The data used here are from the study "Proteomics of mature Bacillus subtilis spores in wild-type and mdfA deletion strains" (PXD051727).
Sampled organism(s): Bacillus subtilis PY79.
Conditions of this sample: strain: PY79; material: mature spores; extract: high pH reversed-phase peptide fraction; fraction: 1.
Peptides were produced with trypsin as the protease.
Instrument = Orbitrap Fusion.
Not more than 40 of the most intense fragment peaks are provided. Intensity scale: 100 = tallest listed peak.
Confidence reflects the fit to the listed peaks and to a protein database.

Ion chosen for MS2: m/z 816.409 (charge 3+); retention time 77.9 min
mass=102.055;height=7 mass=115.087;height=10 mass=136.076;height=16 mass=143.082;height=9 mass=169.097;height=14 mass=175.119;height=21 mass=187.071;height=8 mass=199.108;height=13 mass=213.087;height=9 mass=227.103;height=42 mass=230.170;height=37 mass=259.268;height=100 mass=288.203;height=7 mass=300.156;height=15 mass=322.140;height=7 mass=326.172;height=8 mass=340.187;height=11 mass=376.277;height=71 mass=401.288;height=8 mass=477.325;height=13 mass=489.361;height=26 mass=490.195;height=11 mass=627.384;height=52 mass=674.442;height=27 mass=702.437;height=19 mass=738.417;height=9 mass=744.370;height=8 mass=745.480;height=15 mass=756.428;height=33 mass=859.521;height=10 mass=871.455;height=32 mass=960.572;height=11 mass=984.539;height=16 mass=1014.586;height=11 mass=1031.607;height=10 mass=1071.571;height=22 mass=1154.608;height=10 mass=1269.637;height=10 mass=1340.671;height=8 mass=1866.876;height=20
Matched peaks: 175.119 is y1 +R | 288.203 is y2 +I | 401.288 is y3 +I | 627.384 is y5 +PE | 756.428 is y6 +E | 871.455 is y7 +D | 984.539 is y8 +L | 1071.571 is y9 +S | 738.417 is y6-H2O | 1154.608 is y10-CH4SO | 1269.637 is y11-CH4SO | 1340.671 is y12-CH4SO | 213.087 is b2-NH3 | 490.195 is b5-NH3 | 744.370 is b8-H2O | 300.156 is internal-LAD | 322.140 is internal-TGY | 340.187 is internal-PEI | 102.055 is Imm-E | 136.076 is Imm-Y
Putative peptide: QTGYGIAAPALADM[Oxidation]SLDEPEIIR (prob. 0.90)
Modifications: oxidation on M14 | Calculated monoisotopic mass: 2446.2050 Da | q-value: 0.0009 | From protein: Stage IV sporulation protein A (spoIVA, P35149) | Organism: Bacillus subtilis | Residues the ladder does not order: Q1-M14, P19-E20